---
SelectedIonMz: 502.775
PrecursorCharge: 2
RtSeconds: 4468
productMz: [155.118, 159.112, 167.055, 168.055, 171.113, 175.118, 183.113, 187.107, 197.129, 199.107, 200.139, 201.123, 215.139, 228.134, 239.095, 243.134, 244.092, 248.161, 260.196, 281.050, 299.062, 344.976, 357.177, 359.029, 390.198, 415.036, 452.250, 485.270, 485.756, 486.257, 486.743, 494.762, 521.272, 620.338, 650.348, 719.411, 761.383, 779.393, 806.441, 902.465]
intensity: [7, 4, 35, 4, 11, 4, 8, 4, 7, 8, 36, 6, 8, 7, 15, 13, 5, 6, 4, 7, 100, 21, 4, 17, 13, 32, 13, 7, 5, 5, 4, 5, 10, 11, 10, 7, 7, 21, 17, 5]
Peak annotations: 248.161 (y2), 521.272 (y4), 620.338 (y5), 719.411 (y6), 806.441 (y7), 452.250 (y8^2), 199.107 (b2), 171.113 (a2)
Candidate: TPSVVSWTK, 99%
Mods: none | Formula: C46H73N11O14 | Share of listed intensity explained: 16% | Source protein: Chaperone protein DnaK (dnaK, O67118) | Position in protein: 40-48 | Measured neutral mass: 1003.535 Da | Peptide ends: one end was not made by the enzyme

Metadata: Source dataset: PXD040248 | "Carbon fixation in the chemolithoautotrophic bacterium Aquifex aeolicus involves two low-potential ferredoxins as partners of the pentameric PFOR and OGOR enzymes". The origin of the sample is Aquifex aeolicus. The sample: strain: VF5; material: cells; medium: SME mineral medium with thiosulfate under H2/CO2; time: late exponential phase; extract: total protein extract (5% SDS), S-Trap digestion. The enzyme used for digestion was trypsin. How were the spectra acquired? On Q Exactive, using HCD.